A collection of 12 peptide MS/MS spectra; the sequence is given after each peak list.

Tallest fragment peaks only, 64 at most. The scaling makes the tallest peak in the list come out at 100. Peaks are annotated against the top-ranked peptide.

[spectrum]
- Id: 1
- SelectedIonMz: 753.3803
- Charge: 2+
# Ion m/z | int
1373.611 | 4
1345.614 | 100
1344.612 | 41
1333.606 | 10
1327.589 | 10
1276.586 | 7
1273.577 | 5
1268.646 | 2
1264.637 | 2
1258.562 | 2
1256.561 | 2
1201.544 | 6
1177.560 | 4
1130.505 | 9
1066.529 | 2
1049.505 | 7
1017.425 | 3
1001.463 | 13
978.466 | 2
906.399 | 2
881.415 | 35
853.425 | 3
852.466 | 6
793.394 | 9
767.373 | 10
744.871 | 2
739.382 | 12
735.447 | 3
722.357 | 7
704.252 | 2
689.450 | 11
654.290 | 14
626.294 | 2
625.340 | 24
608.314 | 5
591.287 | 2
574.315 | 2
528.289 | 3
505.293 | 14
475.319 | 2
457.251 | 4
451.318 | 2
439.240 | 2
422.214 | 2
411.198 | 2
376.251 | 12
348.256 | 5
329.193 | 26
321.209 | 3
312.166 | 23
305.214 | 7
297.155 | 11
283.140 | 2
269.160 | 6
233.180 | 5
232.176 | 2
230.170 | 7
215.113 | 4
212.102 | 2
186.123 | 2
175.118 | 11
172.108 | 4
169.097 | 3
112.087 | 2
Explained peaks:
* 175.12 = y1+
* 329.19 = y3+
* 457.25 = y4+
* 528.29 = y5+
* 625.34 = y6+
* 739.38 = y7+
* 852.47 = y8+
* 1001.46 = y9+
* 1130.51 = y10+
* 376.25 = b1+
* 505.29 = b2+
* 654.29 = b3+
* 767.37 = b4+
* 881.42 = b5+
* 978.47 = b6+
* 1049.51 = b7+
* 1177.56 = b8+
* 215.11 = y2-NH3+
* 312.17 = y3-NH3+
* 439.24 = y4-H2O+
* 608.31 = y6-NH3+
* 722.36 = y7-NH3+
* 348.26 = a1+
* 626.29 = a3+
* 853.43 = a5+
* 744.87 = precursor-NH3++
* 169.10 = internal PA
* 212.10 = internal NP
* 283.14 = internal NPA
* 297.16 = internal PAQ
* 411.20 = internal NPAQ
* 112.09 = immonium R-NH3
* 305.21 = tag ion
Best match: [+304.2071]-AEC[+45.9877]LNPAQPGR
Certainty: very likely
Source protein: Nidogen-1 (Nid1, P10493)

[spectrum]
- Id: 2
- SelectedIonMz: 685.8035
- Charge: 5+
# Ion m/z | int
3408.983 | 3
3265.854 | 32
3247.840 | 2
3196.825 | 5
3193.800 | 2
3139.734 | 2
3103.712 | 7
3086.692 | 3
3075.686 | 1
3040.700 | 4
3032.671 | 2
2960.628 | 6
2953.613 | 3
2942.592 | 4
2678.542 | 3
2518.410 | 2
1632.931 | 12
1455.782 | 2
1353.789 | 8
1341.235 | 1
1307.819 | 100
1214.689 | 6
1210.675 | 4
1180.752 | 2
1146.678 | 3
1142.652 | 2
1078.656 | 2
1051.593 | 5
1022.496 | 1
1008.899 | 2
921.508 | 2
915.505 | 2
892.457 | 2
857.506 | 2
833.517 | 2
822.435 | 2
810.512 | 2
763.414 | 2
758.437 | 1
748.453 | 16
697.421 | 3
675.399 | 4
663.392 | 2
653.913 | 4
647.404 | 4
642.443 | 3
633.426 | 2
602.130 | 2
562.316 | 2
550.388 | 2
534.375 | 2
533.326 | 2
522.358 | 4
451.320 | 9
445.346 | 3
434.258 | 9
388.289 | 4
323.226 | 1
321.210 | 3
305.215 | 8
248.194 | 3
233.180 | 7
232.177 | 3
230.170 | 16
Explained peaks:
* 451.32 = y1+
* 522.36 = y2+
* 748.45 = y4+
* 1180.75 = y5+
* 434.26 = b1+
* 533.33 = b2+
* 763.41 = b4+
* 892.46 = b5+
* 305.22 = tag ion
Best match: (tmtpro)-EVTEEEK(tmtpro)TK(tmtpro)EEK(tmtpro)PEAK(tmtpro)
Certainty: very likely
Calculated monoisotopic mass: 3423.9779 Da; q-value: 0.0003; Source protein: Histone deacetylase 1 (Hdac1, O09106)

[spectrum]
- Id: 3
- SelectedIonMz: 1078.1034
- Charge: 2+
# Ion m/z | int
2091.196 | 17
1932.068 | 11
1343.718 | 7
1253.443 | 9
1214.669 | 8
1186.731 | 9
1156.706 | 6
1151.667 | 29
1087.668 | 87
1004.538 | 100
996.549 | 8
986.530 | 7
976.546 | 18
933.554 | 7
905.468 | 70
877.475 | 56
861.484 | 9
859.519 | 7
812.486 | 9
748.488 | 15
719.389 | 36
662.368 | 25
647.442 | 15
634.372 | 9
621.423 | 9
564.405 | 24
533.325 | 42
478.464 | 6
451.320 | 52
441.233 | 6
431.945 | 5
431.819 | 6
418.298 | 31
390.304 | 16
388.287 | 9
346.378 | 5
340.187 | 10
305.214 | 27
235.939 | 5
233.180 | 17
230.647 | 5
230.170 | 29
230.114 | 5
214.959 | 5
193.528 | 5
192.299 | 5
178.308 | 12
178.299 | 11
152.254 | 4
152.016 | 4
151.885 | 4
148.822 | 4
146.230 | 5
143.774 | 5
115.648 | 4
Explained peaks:
* 451.32 = y1+
* 564.41 = y2+
* 812.49 = y4+
* 1151.67 = y7+
* 418.30 = b1+
* 533.33 = b2+
* 662.37 = b3+
* 719.39 = b4+
* 905.47 = b5+
* 1004.54 = b6+
* 1214.67 = b8+
* 1343.72 = b9+
* 647.44 = y3-CH4SO+
* 748.49 = y4-CH4SO+
* 1087.67 = y7-CH4SO+
* 1186.73 = y8-CH4SO+
* 986.53 = b6-H2O+
* 390.30 = a1+
* 634.37 = a3+
* 877.48 = a5+
* 976.55 = a6+
* 340.19 = internal PLE
* 441.23 = internal PLET
* 305.21 = tag ion
Best match: (tmtpro)-LDEGWVPLETM(ox)IK(tmtpro)
Certainty: near certain
Calculated monoisotopic mass: 2154.1892 Da; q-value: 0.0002; Source protein: Lupus La protein homolog (Ssb, P32067)

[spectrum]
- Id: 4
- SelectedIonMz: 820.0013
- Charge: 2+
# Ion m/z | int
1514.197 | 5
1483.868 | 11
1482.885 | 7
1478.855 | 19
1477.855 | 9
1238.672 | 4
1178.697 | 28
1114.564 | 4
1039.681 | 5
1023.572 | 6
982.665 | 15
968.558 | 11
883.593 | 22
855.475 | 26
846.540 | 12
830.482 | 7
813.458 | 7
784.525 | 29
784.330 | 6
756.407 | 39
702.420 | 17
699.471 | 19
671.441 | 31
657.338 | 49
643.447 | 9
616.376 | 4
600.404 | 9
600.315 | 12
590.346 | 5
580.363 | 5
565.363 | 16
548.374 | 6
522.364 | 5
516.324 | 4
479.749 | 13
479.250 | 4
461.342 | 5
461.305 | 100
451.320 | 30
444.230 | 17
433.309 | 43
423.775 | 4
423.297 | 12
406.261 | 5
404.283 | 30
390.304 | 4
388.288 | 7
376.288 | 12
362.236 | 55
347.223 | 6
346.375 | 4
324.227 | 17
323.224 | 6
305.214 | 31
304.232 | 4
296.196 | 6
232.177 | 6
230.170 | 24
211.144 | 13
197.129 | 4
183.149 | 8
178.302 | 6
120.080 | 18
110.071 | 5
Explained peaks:
* 451.32 = y1+
* 600.32 = y2+
* 657.34 = y3+
* 756.41 = y4+
* 855.48 = y5+
* 968.56 = y6+
* 1178.70 = y8+
* 362.24 = b1+
* 461.31 = b2+
* 671.44 = b4+
* 784.53 = b5+
* 883.59 = b6+
* 982.67 = b7+
* 1039.68 = b8+
* 433.31 = a2+
* 643.45 = a4+
* 183.15 = internal PI-CO
* 197.13 = internal VP
* 211.14 = internal PI
* 324.23 = internal PII
* 423.30 = internal VPII
* 522.36 = internal PIIVV
* 305.21 = tag ion
Best match: [+304.2071]-GVPIIVVGC[+45.9877]K[+304.2071]
Certainty: very likely
Source protein: Rho-related GTP-binding protein RhoD (Rhod, P97348)

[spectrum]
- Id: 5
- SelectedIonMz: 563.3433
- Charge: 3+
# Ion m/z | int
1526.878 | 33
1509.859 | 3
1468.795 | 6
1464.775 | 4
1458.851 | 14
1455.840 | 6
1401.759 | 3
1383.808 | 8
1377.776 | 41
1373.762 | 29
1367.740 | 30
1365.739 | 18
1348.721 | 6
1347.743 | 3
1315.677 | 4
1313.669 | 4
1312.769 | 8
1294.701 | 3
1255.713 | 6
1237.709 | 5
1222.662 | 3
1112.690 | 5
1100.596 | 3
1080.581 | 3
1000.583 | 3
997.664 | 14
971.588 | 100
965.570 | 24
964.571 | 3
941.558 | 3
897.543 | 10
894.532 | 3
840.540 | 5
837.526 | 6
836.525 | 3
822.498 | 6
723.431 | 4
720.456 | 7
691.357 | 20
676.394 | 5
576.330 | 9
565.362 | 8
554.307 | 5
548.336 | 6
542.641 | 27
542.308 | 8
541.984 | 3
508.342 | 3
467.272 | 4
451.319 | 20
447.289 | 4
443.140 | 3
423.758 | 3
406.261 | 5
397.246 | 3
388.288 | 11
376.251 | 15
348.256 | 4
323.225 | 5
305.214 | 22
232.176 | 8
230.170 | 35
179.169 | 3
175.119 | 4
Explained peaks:
* 451.32 = y1+
* 565.36 = y2+
* 997.66 = y3+
* 1112.69 = y4+
* 1312.77 = y6+
* 376.25 = b1+
* 447.29 = b2+
* 576.33 = b3+
* 691.36 = b4+
* 1237.71 = b6+
* 348.26 = a1+
* 548.34 = a3+
* 305.21 = tag ion
Best match: (tmtpro)-AAEDK(tmtpro)NK(tmtpro)
Certainty: near certain
Calculated monoisotopic mass: 1687.0086 Da; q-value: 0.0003; Source protein: GPALPP motifs-containing protein 1 (Gpalpp1, Q69ZC8)

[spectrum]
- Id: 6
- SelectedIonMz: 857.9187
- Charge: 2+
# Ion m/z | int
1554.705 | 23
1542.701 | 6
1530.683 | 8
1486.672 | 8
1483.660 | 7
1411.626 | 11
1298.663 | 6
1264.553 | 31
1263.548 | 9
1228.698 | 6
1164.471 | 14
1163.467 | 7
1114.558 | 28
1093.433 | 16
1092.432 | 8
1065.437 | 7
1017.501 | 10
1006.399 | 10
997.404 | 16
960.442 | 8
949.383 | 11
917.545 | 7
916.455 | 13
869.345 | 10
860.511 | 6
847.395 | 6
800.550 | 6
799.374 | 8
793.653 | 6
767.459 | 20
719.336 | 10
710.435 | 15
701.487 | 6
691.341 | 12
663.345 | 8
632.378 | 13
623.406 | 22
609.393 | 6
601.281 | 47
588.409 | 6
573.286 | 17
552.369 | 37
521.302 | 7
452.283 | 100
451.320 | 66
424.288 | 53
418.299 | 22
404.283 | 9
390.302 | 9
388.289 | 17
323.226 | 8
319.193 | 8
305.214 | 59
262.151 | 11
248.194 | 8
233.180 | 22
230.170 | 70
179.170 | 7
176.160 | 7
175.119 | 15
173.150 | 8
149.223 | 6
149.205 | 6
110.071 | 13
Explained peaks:
* 451.32 = y1+
* 552.37 = y2+
* 623.41 = y3+
* 710.44 = y4+
* 767.46 = y5+
* 916.46 = y6+
* 1017.50 = y7+
* 1114.56 = y8+
* 1263.55 = y9+
* 452.28 = b1+
* 601.28 = b2+
* 799.37 = b4+
* 1092.43 = b7+
* 1163.47 = b8+
* 424.29 = a1+
* 573.29 = a2+
* 305.21 = tag ion
Best match: [+304.2071]-FC[+45.9877]PTC[+45.9877]GSATK[+304.2071]
Certainty: very likely
Source protein: NAD-capped RNA hydrolase NUDT12 (Nudt12, Q9DCN1)

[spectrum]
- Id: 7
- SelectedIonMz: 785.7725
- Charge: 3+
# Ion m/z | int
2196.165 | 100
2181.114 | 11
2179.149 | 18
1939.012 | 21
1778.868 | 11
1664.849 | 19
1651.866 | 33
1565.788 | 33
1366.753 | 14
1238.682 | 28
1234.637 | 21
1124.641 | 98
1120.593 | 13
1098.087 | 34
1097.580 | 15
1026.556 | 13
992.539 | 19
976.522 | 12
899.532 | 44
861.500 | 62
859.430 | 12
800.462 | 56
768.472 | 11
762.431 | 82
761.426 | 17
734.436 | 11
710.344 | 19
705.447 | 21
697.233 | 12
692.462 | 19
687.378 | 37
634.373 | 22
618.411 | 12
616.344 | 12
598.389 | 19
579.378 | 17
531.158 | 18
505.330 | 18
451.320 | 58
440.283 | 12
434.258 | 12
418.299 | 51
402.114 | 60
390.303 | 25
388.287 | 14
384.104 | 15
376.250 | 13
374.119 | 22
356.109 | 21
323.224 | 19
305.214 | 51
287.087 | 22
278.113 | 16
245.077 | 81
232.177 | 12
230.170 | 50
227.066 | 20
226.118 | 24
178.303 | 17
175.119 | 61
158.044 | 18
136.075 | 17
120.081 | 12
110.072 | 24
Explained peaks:
* 451.32 = y1+
* 579.38 = y2+
* 692.46 = y3+
* 434.26 = b1+
* 710.34 = b9-NH3++
* 505.33 = a2+
* 305.21 = tag ion
Best match: [+304.2071]-EVQC[+45.9877]LRDELQVIQK[+304.2071]
Certainty: very likely
Source protein: TRIO and F-actin-binding protein (Triobp, Q99KW3)

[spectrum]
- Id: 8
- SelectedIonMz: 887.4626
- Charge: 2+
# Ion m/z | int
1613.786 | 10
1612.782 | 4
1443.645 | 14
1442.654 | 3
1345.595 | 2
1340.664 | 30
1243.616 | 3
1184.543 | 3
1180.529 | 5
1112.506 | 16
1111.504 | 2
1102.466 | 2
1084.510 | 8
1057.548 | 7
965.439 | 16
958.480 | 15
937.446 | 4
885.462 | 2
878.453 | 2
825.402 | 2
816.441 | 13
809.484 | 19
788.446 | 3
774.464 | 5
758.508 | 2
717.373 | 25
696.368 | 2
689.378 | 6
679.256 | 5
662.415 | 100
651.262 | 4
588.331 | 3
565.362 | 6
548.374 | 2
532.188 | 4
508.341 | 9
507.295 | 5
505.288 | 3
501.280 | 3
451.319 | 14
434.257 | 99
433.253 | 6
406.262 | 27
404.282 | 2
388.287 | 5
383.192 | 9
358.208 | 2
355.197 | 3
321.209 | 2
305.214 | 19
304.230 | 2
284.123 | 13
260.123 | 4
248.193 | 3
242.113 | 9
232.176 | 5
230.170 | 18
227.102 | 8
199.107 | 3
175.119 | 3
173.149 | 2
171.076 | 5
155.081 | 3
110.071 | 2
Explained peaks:
* 451.32 = y1+
* 508.34 = y2+
* 565.36 = y3+
* 662.42 = y4+
* 809.48 = y5+
* 958.48 = y6+
* 1057.55 = y7+
* 1243.62 = y9+
* 1340.66 = y10+
* 434.26 = b1+
* 588.33 = b3+
* 717.37 = b4+
* 816.44 = b5+
* 965.44 = b6+
* 1112.51 = b7+
* 406.26 = a1+
* 689.38 = a4+
* 788.45 = a5+
* 937.45 = a6+
* 1084.51 = a7+
* 878.45 = precursor-H2O++
* 155.08 = internal PG
* 284.12 = internal PGE
* 383.19 = internal PGEV
* 532.19 = internal PGEVC[+45.9877]
* 679.26 = internal PGEVC[+45.9877]F
* 305.21 = tag ion
Best match: [+304.2071]-EPGEVC[+45.9877]FPGGK[+304.2071]
Certainty: very likely
Source protein: Peroxisomal coenzyme A diphosphatase NUDT7 (Nudt7, Q99P30)

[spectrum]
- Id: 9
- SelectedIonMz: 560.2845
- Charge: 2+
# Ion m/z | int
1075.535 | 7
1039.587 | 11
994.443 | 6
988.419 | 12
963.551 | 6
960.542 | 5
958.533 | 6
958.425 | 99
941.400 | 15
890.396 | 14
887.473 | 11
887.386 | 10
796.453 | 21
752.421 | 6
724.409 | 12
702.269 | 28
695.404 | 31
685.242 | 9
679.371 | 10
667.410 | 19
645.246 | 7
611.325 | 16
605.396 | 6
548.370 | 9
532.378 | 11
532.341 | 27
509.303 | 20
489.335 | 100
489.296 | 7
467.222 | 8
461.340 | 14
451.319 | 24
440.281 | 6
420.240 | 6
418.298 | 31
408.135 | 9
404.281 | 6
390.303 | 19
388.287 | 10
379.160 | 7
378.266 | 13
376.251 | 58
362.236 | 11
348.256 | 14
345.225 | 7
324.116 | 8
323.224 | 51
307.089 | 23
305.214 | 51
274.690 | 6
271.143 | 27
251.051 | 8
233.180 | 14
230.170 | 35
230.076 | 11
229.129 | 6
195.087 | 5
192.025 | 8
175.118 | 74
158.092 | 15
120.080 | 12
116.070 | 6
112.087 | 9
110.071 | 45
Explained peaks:
* 175.12 = y1+
* 324.12 = y2+
* 645.25 = y5+
* 702.27 = y6+
* 418.30 = b1+
* 532.34 = b3+
* 695.40 = b4+
* 796.45 = b5+
* 158.09 = y1-NH3+
* 307.09 = y2-NH3+
* 408.14 = y3-NH3+
* 685.24 = y6-NH3+
* 390.30 = a1+
* 667.41 = a4+
* 379.16 = internal GGYT
* 112.09 = immonium R-NH3
* 305.21 = tag ion
Best match: [+304.2071]-IGGYTC[+45.9877]R
Certainty: very likely
Source protein: Neurogenic locus notch homolog protein 2 (Notch2, O35516)

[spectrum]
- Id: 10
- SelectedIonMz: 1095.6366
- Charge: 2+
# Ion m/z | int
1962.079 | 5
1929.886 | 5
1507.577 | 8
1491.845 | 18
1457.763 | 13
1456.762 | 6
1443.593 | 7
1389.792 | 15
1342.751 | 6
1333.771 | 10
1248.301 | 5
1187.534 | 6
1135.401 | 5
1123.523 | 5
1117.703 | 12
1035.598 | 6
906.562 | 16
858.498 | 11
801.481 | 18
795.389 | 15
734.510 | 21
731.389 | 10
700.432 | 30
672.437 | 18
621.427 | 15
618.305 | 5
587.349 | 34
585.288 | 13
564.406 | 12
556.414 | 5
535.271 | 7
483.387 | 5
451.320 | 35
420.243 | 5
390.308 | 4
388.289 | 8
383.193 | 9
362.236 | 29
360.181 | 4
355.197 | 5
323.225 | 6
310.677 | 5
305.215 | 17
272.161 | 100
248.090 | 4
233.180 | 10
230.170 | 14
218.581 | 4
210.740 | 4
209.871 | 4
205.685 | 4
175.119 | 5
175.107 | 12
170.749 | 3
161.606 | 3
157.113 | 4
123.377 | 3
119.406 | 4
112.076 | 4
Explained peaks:
* 451.32 = y1+
* 564.41 = y2+
* 621.43 = y3+
* 734.51 = y4+
* 906.56 = y6+
* 1035.60 = y7+
* 1389.79 = y11+
* 362.24 = b1+
* 587.35 = b3+
* 700.43 = b4+
* 801.48 = b5+
* 858.50 = b6+
* 1456.76 = b12+
* 672.44 = a4+
* 272.16 = internal ITG
* 355.20 = internal GPSL
* 305.22 = tag ion
Best match: (tmtpro)-GPQITGPSLEGDLGLK(tmtpro)
Certainty: near certain
Calculated monoisotopic mass: 2189.2553 Da; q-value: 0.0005; Source protein: AHNAK nucleoprotein (Ahnak, E9Q616)

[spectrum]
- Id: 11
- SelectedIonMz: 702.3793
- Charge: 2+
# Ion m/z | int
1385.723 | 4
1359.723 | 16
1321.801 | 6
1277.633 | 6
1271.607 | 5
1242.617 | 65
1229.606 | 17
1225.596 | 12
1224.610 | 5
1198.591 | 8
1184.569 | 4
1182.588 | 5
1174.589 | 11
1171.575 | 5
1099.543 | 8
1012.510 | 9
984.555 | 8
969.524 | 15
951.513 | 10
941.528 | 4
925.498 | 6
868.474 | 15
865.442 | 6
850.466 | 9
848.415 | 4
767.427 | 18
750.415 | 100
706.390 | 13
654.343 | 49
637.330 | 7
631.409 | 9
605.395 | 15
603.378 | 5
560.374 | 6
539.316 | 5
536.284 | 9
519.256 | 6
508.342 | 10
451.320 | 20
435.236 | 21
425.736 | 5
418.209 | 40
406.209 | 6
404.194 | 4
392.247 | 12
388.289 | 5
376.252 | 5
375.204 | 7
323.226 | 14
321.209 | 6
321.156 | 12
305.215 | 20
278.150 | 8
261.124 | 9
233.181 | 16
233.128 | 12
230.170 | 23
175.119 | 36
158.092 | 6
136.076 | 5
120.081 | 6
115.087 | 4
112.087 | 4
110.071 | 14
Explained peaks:
* 175.12 = y1+
* 435.24 = y3+
* 536.28 = y4+
* 637.33 = y5+
* 750.42 = y6+
* 865.44 = y7+
* 1012.51 = y8+
* 392.25 = b1+
* 539.32 = b2+
* 654.34 = b3+
* 767.43 = b4+
* 868.47 = b5+
* 969.52 = b6+
* 158.09 = y1-NH3+
* 321.16 = y2-NH3+
* 418.21 = y3-NH3+
* 519.26 = y4-NH3+
* 848.42 = y7-NH3+
* 850.47 = b5-H2O+
* 951.51 = b6-H2O+
* 941.53 = a6+
* 233.13 = internal PY-CO
* 261.12 = internal PY
* 112.09 = immonium R-NH3
* 120.08 = immonium F
* 136.08 = immonium Y
* 305.22 = tag ion
Best match: (tmtpro)-SFDLTTPYR
Certainty: near certain
Calculated monoisotopic mass: 1402.7417 Da; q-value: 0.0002; Source protein: Arf-GAP with Rho-GAP domain, ANK repeat and PH domain-containing protein 1 (Arap1, Q4LDD4)

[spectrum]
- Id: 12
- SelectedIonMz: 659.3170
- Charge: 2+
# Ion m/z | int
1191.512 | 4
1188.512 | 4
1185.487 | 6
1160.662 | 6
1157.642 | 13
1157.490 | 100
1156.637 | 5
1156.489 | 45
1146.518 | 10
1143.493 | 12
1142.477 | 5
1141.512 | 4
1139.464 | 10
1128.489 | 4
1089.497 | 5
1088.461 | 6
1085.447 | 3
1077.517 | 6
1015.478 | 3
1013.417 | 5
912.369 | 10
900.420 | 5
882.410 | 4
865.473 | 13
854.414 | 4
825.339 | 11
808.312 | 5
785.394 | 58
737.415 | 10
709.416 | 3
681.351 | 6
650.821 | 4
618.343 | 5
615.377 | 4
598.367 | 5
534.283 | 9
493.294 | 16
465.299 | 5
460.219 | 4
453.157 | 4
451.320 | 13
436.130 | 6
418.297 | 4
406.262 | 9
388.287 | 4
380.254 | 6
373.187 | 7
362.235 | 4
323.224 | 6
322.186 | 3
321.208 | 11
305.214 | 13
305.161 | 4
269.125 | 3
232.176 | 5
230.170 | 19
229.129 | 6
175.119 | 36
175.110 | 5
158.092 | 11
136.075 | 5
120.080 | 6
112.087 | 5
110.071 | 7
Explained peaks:
* 175.12 = y1+
* 453.16 = y3+
* 825.34 = y6+
* 912.37 = y7+
* 406.26 = b1+
* 493.29 = b2+
* 737.42 = b4+
* 865.47 = b5+
* 158.09 = y1-NH3+
* 436.13 = y3-NH3+
* 808.31 = y6-NH3+
* 465.30 = a2+
* 709.42 = a4+
* 373.19 = internal PFQ
* 460.22 = internal SPFQ
* 112.09 = immonium R-NH3
* 120.08 = immonium F
* 305.21 = tag ion
Best match: [+304.2071]-TSPFQC[+45.9877]ER
Certainty: very likely
Source protein: Fibulin-7 (Fbln7, Q501P1)

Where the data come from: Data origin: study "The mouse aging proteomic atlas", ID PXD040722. The biological material was derived from Mus musculus. Digestion protease: trypsin. MS instrument: Orbitrap Fusion Lumos.